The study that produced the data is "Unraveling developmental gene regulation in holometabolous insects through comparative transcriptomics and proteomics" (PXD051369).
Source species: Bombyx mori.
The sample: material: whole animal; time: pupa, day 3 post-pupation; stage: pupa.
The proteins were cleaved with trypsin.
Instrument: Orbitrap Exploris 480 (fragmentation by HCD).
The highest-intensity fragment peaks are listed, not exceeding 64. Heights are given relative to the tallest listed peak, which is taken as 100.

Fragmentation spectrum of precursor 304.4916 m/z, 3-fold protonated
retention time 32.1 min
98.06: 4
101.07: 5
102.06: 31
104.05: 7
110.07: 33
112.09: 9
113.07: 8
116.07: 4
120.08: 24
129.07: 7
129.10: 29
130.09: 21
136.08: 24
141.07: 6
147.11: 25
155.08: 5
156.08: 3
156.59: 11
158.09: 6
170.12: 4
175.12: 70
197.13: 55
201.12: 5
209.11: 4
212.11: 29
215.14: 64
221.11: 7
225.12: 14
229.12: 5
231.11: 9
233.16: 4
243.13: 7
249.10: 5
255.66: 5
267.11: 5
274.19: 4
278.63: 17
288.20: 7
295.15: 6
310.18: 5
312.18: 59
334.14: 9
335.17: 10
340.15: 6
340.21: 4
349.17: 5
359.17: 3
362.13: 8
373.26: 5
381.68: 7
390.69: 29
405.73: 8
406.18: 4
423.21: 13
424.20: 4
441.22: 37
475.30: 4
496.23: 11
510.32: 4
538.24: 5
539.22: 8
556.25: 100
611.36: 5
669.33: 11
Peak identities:
556.25 y4
175.12 y1
215.14 a2
312.18 y2
441.22 y3
110.07 imm. H
102.06 imm. E
212.11 y3-H2O++
390.69 y6-H2O++
278.63 y4++
225.12 b2-H2O
423.21 y3-H2O
669.33 y5
156.59 y2++
335.17 y5++
112.09 imm. R-NH3
539.22 y4-NH3
243.13 b2
221.11 y3++
158.09 y1-NH3
201.12 LD-CO internal
229.12 LD internal
267.11 EH internal
538.24 y4-H2O
249.10 EH-H2O internal
Best match: IELDEHR [0.98]
Modified residues: none | Molecular formula: C38H62N12O14 | Mass error: +2.3 ppm | Share of listed intensity explained: 62% | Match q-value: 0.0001 | Order not shown by the fragments: I1-E2